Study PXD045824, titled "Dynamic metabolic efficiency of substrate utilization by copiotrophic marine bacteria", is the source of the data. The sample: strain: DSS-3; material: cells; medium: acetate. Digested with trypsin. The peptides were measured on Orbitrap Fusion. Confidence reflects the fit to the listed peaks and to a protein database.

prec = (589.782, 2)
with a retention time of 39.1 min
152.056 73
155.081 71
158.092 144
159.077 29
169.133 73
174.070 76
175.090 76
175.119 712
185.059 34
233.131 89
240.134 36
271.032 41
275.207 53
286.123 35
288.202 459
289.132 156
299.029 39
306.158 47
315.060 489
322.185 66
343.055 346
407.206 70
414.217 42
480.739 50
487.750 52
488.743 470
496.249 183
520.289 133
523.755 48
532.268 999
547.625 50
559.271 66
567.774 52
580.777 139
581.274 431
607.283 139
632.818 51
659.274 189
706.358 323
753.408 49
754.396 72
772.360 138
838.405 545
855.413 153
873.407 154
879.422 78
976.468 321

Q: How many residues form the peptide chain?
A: Peptide length = 10 residues.

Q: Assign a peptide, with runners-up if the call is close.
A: DSNRGEITMR, 99%

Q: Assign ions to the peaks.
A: 158.09 -> y1-NH3 | 175.12 -> y1 | 185.06 -> b2-H2O | 289.13 -> y2-NH3 | 306.16 -> y2 | 407.21 -> y3 | 520.29 -> y4 | 523.76 -> y9-NH3^2 | 532.27 -> y9^2 | 580.78 -> precursor-H2O^2 | 581.27 -> precursor-NH3^2 | 659.27 -> b6 | 706.36 -> y6 | 772.36 -> b7 | 873.41 -> b8

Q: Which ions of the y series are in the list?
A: y1, y2, y3, y4, y6 and y9.

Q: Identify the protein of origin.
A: Transporter, Tim44 family (SPO3886, Q5LLN6, Ruegeria pomeroyi), residues 158 to 167.

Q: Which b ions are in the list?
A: b6, b7 and b8.